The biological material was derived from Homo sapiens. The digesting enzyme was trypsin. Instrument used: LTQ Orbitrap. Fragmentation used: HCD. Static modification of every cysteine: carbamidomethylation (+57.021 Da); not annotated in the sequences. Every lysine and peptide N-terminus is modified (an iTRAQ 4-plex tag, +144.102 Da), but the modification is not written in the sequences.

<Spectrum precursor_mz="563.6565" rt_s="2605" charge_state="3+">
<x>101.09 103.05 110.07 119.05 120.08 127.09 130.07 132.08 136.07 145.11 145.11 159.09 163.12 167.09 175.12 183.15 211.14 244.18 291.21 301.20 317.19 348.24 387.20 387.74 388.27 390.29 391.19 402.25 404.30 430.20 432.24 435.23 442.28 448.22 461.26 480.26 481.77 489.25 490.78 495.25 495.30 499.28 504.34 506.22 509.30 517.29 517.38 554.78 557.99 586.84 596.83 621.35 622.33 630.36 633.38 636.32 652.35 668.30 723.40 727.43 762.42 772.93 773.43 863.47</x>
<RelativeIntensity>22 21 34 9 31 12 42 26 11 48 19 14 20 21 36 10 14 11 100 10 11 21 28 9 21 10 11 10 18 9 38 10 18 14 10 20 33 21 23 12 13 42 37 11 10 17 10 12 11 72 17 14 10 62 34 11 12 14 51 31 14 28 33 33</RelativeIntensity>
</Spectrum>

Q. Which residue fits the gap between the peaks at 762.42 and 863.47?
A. The gap amounts to 101.05; the matching residue is threonine (T) at residue mass 101.05.

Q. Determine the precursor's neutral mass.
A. Neutral mass: 1687.948 Da; formula: (m/z − 1.00728) × 3.

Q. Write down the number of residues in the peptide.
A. 12 residues.

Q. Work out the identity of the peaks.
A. y9^2+ (586.84); y10^2+ (630.36); y11^2+ (723.40); cleaved tag (145.11); b3-H2O (499.28); y6^2+ (432.24); y3 (504.34); y1 (175.12); y4 (633.38); y6 (863.47); y7^2+ (481.77); b5 (727.43); b3 (517.29); y5 (762.42); immonium W (159.09); y10-H2O^2+ (621.35); parent-NH3^3+ (557.99); b1 (244.18); y4^2+ (317.19)

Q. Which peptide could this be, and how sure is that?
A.
  VWSPLVTEEGKR, confident, 99%

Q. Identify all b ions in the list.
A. b1, b3 and b5.

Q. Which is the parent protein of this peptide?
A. PDZ and LIM domain protein 1 (PDLIM1, O00151), residues 88 to 99.